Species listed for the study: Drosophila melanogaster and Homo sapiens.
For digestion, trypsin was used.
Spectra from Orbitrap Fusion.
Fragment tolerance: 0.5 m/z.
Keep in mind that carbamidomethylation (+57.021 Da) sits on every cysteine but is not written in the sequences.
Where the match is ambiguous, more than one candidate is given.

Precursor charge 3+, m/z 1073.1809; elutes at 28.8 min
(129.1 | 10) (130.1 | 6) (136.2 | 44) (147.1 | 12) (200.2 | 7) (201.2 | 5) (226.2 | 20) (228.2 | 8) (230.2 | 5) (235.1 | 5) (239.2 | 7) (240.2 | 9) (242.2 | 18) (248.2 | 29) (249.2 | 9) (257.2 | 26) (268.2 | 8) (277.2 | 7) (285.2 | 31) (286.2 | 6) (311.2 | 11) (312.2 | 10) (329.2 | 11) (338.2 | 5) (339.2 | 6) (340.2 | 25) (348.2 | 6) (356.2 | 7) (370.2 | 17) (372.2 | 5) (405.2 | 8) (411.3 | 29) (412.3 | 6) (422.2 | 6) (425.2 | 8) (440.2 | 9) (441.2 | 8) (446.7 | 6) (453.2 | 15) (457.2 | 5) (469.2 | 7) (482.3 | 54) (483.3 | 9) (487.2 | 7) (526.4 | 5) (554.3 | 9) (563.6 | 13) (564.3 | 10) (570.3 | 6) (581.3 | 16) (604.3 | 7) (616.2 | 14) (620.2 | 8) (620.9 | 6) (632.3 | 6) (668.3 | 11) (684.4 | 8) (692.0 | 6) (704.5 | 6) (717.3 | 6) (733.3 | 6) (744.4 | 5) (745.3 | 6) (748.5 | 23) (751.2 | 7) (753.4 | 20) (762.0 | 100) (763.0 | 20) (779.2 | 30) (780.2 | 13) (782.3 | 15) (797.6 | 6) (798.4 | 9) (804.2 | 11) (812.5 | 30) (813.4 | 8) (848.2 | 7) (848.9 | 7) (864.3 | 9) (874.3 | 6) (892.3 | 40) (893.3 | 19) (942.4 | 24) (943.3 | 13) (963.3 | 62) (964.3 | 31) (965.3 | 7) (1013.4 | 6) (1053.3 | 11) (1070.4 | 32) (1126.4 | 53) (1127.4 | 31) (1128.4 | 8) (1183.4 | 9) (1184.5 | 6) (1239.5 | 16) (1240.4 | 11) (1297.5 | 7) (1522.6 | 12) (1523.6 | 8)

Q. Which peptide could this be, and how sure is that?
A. FHSDEYIAYLQQVTPQNIQCNSVAYTK (confident, 99%)

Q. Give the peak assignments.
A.
m/z 129.1: y1-H2O
m/z 136.2: imm Y
m/z 147.1: y1
m/z 230.2: y2-H2O
m/z 248.2: y2
m/z 257.2: a2
m/z 285.2: b2
m/z 372.2: b3
m/z 411.3: y3
m/z 412.3: y3 M+1
m/z 446.7: b7^2
m/z 469.2: b4-H2O
m/z 482.3: y4
m/z 483.3: y4 M+1
m/z 487.2: b4
m/z 563.6: b9^2
m/z 581.3: y5
m/z 616.2: b5
m/z 620.2: b10^2
m/z 668.3: y6
m/z 684.4: b11^2
m/z 748.5: b12^2
m/z 762.0: y13^2
m/z 779.2: b6
m/z 780.2: b6 M+1
m/z 782.3: y7
m/z 798.4: b13^2
m/z 812.5: y14^2
m/z 864.3: a7
m/z 874.3: b7-H2O
m/z 892.3: b7
m/z 893.3: b7 M+1
m/z 942.4: y8
m/z 943.3: y8 M+1
m/z 963.3: b8
m/z 964.3: b8 M+1
m/z 1053.3: y9-NH3
m/z 1070.4: y9
m/z 1126.4: b9
m/z 1127.4: b9 M+1
m/z 1183.4: y10
m/z 1184.5: y10 M+1
m/z 1239.5: b10
m/z 1240.4: b10 M+1
m/z 1297.5: y11
m/z 1522.6: y13
m/z 1523.6: y13 M+1